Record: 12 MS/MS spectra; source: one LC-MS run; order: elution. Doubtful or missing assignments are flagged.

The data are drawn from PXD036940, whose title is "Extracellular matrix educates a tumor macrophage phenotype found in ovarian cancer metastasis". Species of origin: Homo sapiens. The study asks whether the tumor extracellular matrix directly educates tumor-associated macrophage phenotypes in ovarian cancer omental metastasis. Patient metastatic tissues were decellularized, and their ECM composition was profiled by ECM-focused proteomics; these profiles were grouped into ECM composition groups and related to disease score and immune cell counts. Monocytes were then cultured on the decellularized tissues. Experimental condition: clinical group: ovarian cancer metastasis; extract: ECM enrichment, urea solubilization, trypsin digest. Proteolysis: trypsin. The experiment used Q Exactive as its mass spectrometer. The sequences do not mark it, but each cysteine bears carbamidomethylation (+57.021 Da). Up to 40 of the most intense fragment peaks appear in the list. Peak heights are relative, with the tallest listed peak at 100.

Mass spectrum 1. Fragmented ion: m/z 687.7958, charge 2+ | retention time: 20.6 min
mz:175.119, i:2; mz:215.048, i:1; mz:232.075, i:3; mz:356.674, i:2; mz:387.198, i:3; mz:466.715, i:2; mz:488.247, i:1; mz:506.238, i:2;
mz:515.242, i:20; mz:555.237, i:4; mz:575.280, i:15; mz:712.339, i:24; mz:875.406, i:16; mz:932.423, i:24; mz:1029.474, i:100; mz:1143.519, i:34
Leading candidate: ACNPGYHSTPDR (firm, 99%)
Assigned peaks: 175.12 y1, 232.08 b2, 356.67 y6++, 387.20 y3, 466.72 y8++, 488.25 y4, 506.24 y9-H2O++, 515.24 y9++, 575.28 y5, 712.34 y6, 875.41 y7, 932.42 y8, 1029.47 y9, 1143.52 y10

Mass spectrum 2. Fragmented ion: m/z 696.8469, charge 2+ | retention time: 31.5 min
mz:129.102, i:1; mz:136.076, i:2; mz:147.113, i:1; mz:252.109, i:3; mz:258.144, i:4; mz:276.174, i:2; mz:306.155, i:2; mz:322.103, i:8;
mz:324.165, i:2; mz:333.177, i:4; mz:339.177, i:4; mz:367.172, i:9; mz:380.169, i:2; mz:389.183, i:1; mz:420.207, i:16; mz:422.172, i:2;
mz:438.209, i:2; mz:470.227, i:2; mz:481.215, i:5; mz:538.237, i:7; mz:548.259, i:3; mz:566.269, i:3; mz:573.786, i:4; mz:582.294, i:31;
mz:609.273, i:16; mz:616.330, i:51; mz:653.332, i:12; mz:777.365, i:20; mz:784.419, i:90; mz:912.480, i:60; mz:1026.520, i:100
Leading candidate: (carb)-SVHNGAPAPVSGEK (fair, 70%)
Assigned peaks: 129.10 y1-H2O, 147.11 y1, 252.11 int(HN), 258.14 y2-H2O, 333.18 y3, 339.18 a3, 367.17 b3, 380.17 int(HNGA), 389.18 b8++, 420.21 y4, 470.23 int(PVSGE), 481.22 b4, 538.24 b5, 573.79 y12-NH3++, 582.29 y12++, 609.27 b6, 616.33 y6, 777.37 b8, 784.42 y8, 912.48 y10, 1026.52 y11

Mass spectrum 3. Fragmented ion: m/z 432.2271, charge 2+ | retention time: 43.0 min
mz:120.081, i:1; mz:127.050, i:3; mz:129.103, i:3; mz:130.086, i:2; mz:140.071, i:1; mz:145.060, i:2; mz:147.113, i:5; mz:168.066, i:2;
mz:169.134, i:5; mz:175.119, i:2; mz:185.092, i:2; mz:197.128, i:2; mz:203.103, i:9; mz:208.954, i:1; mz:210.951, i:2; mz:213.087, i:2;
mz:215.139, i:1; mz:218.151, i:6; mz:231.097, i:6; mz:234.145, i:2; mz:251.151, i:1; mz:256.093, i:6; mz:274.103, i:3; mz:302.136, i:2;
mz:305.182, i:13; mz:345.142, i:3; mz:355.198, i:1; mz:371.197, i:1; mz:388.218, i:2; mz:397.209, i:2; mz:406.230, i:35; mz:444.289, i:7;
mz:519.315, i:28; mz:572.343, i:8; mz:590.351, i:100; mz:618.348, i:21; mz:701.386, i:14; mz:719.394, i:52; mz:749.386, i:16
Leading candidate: (carb)-TEALTSAK (fair, 80%)
Assigned peaks: 129.10 y1-H2O, 130.09 y1-NH3, 145.06 b1, 147.11 y1, 197.13 int(LT-H2O), 215.14 int(LT), 218.15 y2, 256.09 b2-H2O, 274.10 b2, 305.18 y3, 345.14 b3, 388.22 y4-H2O, 406.23 y4, 519.32 y5, 572.34 y6-H2O, 590.35 y6, 701.39 y7-H2O, 719.39 y7

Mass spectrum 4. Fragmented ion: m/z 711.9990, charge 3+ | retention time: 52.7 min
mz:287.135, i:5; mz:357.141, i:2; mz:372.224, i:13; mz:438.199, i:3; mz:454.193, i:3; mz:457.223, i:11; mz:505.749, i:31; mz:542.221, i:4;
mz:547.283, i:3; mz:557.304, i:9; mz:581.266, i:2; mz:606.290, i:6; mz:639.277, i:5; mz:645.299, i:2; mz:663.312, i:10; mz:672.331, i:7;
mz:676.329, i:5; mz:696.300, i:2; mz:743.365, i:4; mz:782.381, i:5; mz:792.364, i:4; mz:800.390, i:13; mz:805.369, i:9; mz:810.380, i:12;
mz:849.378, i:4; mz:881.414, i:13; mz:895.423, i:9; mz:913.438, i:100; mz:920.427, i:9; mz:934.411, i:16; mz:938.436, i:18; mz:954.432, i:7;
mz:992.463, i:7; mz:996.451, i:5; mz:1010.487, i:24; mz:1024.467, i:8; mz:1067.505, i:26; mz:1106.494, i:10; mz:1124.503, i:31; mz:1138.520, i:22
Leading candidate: GEP(ox)GPP(ox)GPAGFAGPP(ox)GADGQPGAK (fair, 70%)
Assigned peaks: 357.14 b4, 372.22 y4, 438.20 int(P(ox)GPP(ox)G), 454.19 b5, 457.22 y10++, 505.75 y11++, 542.22 int(P(ox)GADGQ), 557.30 y6, 663.31 y15-NH3++, 672.33 y7, 743.37 y8, 782.38 y9-H2O, 800.39 y9, 849.38 b10, 895.42 y10-H2O, 913.44 y10, 996.45 b11, 1010.49 y11, 1067.51 y12, 1106.49 b13-H2O, 1124.50 b13

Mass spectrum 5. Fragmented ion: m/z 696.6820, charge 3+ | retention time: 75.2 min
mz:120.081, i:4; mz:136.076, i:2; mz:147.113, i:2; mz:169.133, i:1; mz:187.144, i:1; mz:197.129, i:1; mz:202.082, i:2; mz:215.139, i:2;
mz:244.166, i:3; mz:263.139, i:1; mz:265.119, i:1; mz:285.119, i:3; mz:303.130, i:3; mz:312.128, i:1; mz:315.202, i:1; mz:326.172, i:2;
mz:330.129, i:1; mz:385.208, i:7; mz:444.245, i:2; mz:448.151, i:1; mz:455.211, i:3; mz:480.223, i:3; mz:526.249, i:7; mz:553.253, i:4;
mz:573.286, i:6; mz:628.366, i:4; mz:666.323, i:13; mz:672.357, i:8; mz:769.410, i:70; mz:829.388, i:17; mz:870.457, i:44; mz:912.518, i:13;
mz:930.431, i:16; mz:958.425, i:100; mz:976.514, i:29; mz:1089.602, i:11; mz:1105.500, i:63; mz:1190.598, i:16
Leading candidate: GPRPEEYEFLTPVEEAPK (firm, 99%)
Assigned peaks: 120.08 imm F, 136.08 imm Y, 147.11 y1, 169.13 int(PV-CO), 187.14 int(LT-CO), 197.13 int(PV), 215.14 int(LT), 244.17 y2, 315.20 y3, 326.17 int(PVE), 330.13 int(EEA), 385.21 y7++, 444.25 y4, 455.21 int(PVEE), 526.25 int(PVEEA), 553.25 b9++, 573.29 y5, 666.32 b6, 672.36 y6, 769.41 y7, 829.39 b7, 870.46 y8, 930.43 a8, 958.43 b8, 1105.50 b9

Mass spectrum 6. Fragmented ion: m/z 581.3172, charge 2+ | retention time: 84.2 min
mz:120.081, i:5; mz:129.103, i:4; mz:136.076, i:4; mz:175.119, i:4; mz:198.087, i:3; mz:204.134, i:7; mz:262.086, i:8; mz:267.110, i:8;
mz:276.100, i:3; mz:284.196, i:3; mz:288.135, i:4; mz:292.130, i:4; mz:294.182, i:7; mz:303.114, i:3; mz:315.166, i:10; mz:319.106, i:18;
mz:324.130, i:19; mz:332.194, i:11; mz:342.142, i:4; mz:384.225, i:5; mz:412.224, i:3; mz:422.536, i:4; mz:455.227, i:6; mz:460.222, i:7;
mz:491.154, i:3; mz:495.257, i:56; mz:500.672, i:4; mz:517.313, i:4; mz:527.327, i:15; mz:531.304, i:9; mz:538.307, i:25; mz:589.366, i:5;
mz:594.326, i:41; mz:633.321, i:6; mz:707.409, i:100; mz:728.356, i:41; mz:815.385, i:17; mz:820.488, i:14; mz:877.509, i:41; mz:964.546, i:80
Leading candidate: (carb)-GPSGLLVYQGK (good, 85%)
Assigned peaks: 129.10 y1-H2O, 136.08 imm Y, 198.09 b2, 204.13 y2, 267.11 b3-H2O, 284.20 int(GLL), 292.13 int(YQ), 315.17 y3-NH3, 324.13 b4-H2O, 332.19 y3, 342.14 b4, 455.23 b5, 495.26 y4, 531.30 y10++, 594.33 y5, 707.41 y6, 820.49 y7, 877.51 y8, 964.55 y9

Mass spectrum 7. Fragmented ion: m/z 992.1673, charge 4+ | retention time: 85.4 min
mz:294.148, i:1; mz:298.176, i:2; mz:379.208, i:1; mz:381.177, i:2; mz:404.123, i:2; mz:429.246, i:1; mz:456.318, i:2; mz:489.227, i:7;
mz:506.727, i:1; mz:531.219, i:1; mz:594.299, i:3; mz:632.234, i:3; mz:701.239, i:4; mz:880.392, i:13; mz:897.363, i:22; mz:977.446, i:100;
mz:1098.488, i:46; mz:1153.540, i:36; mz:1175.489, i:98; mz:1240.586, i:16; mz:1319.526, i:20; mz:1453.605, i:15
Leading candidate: IECQDVLDCADPVTPPGECCPVCSQTPGGGN(deam)TNFGR (tentative, 50%)
Assigned peaks: 298.18 int(PVT), 379.21 y3, 381.18 int(PPGE), 404.12 int(CQD), 489.23 y10++, 531.22 b4, 594.30 y5, 701.24 int(PPGECC), 880.39 y9, 977.45 y10, 1175.49 y22++, 1319.53 b11, 1453.61 y14

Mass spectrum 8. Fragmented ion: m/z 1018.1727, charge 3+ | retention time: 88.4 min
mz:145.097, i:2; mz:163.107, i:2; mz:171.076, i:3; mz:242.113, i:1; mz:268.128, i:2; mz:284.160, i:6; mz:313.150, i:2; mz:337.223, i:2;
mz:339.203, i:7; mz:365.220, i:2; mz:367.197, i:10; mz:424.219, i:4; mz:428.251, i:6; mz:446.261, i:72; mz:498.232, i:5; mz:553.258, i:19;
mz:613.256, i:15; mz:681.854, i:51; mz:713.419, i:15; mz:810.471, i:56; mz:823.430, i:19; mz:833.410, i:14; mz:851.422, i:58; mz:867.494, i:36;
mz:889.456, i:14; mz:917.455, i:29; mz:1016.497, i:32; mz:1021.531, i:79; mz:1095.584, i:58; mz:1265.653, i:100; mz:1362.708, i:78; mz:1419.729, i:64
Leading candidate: GIP(ox)GPVGEQGLP(ox)GAAGQDGPP(ox)GPMGPP(ox)GLP(ox)GLK (speculative, 35%)
Assigned peaks: 171.08 int(P(ox)G), 242.11 int(P(ox)GA), 268.13 int(P(ox)GP), 284.16 b3, 313.15 int(P(ox)GAA), 367.20 int(P(ox)GPV), 424.22 int(P(ox)GPVG), 498.23 int(P(ox)GAAGQ), 553.26 int(P(ox)GPVGE), 681.85 y14++, 713.42 y7, 810.47 y8, 823.43 a9, 833.41 b9-H2O, 851.42 b9, 867.49 y9, 1016.50 y22++, 1021.53 b11, 1095.58 y11, 1265.65 y13, 1362.71 y14, 1419.73 y15

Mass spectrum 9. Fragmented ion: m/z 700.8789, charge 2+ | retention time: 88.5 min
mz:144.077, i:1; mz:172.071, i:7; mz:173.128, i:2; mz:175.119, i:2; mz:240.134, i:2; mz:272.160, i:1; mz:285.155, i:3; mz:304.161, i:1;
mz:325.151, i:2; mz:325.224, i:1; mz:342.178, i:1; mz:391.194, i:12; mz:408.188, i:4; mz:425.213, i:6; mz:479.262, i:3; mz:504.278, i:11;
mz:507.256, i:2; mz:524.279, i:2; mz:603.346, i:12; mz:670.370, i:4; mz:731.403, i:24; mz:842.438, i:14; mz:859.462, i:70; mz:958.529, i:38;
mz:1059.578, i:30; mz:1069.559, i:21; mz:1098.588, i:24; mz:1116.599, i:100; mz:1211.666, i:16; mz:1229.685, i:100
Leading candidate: (carb)-QLGTVQQVISER (fair, 80%)
Assigned peaks: 144.08 a1, 172.07 b1, 175.12 y1, 272.16 int(LGT), 285.16 b2, 304.16 y2, 325.15 b3-NH3, 342.18 b3, 391.19 y3, 425.21 b4-H2O, 504.28 y4, 524.28 b5-H2O, 603.35 y5, 731.40 y6, 842.44 y7-NH3, 859.46 y7, 958.53 y8, 1059.58 y9, 1098.59 y10-H2O, 1116.60 y10, 1211.67 y11-H2O, 1229.69 y11

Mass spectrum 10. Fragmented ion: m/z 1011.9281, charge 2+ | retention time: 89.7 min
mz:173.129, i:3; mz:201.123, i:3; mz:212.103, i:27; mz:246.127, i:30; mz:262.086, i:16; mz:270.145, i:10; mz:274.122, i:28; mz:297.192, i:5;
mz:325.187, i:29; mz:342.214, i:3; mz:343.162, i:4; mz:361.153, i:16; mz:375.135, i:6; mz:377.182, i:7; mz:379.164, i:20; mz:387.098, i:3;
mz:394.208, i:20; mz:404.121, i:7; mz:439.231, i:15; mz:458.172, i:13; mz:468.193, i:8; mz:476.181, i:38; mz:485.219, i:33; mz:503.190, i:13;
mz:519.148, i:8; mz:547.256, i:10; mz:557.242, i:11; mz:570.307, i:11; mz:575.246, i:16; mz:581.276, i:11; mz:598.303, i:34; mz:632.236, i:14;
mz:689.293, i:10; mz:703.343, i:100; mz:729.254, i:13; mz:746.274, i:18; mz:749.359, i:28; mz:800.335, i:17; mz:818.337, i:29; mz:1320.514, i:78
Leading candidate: TCVDVNECDLNPNICLS (firm, 99%)
Assigned peaks: 201.12 y2-H2O, 212.10 int(NP), 246.13 int(IC-CO), 262.09 b2, 274.12 int(IC), 325.19 int(LNP), 343.16 int(VNE), 361.15 b3, 375.14 int(CVD), 379.16 y3, 404.12 int(NEC), 439.23 int(LNPN), 458.17 b4-H2O, 476.18 b4, 485.22 int(PNIC), 503.19 int(VNEC), 519.15 int(NECD), 547.26 a5, 557.24 b5-H2O, 575.25 b5, 598.30 int(PNICL), 689.29 b6, 703.34 y6, 818.34 b7, 1320.51 b11

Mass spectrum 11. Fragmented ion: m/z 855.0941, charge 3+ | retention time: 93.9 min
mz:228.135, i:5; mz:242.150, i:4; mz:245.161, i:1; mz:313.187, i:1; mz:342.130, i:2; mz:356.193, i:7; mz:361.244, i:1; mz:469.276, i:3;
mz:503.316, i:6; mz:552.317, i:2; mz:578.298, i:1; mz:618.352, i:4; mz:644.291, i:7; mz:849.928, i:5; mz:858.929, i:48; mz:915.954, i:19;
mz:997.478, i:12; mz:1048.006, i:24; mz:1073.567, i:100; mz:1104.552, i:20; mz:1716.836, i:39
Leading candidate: (carb)-AIQLTYNPDESSKPNMIDAATLK (speculative, 30%)
Assigned peaks: 228.14 b2, 242.15 int(IQ), 313.19 int(SKP), 342.13 int(PDE), 356.19 b3, 361.24 y3, 469.28 b4, 503.32 y5, 552.32 b5-H2O, 618.35 y6, 644.29 int(PDESSK), 849.93 y16-H2O++, 858.93 y16++, 915.95 y17++, 997.48 y18++, 1048.01 y19++, 1073.57 y10, 1104.55 y20++, 1716.84 y16

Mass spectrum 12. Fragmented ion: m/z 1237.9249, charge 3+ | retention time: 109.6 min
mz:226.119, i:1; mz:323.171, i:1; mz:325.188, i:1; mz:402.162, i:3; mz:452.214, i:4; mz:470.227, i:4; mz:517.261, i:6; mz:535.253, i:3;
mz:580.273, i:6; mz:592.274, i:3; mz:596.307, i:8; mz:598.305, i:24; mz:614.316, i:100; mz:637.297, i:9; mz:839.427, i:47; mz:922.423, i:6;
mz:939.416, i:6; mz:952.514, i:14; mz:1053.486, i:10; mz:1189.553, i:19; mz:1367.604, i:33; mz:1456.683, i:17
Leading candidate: TGDAGPVGPP(ox)GP(ox)PGP(ox)PGPPGPPSAGFDFSFLPQPP(ox)QEK (speculative, 30%); TGDAGPVGPPGP(ox)P(ox)GP(ox)PGPPGPPSAGFDFSFLPQPP(ox)QEK (speculative, 5%)
Localization is not certain.
Assigned peaks (first sequence): 226.12 int(PQ), 323.17 int(PQP), 325.19 int(AGPV), 402.16 b5, 517.26 y4, 535.25 int(PP(ox)GP(ox)PG), 580.27 b7-H2O, 596.31 y5-H2O, 614.32 y5, 637.30 b8-H2O, 839.43 y7, 922.42 b11, 952.51 y8, 1189.55 b14, 1456.68 b17